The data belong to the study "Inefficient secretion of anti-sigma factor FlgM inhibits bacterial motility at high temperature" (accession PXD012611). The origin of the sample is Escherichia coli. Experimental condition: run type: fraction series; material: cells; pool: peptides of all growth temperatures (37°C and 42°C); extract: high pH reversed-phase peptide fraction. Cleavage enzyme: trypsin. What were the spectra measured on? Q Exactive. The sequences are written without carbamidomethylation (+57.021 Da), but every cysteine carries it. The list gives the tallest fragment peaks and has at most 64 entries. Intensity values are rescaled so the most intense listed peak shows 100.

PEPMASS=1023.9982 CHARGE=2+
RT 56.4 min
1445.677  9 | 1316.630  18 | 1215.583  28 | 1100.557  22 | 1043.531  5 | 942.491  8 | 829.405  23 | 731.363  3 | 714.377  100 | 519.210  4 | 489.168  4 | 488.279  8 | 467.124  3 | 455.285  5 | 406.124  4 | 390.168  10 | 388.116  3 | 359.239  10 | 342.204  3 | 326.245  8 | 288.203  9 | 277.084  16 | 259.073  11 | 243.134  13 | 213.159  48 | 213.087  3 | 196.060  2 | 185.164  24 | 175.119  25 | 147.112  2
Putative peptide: LVIEM(ox)ETN(deam)GTIDPEEAIR
Conf.: 99%
Next best: none
Mods: oxidation on M5 and deamidation on N8
Elemental formula: C86H143N21O34S
Calculated mass: 2045.9827 Da
Mass error: -0.4 ppm
Cleavages seen: 15 of 17
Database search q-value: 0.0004
Species: Escherichia coli
Residues whose order the peaks leave open: L1-V2, P13-E14
Labelled peaks:
- 175.119: y1
- 288.203: y2
- 359.239: y3
- 488.279: y4
- 714.377: y6
- 829.405: y7
- 942.491: y8
- 1043.531: y9
- 1100.557: y10
- 1215.583: y11
- 1316.630: y12
- 1445.677: y13
- 213.159: b2
- 326.245: b3
- 455.285: b4
- 731.363: b6
- 185.164: a2
- 213.087: internal DP
- 243.134: internal IE
- 259.073: internal EM(ox)-H2O
- 277.084: internal EM(ox)
- 342.204: internal VIE
- 388.116: internal EM(ox)E-H2O
- 390.168: internal IEM(ox)
- 406.124: internal EM(ox)E
- 519.210: internal IEM(ox)E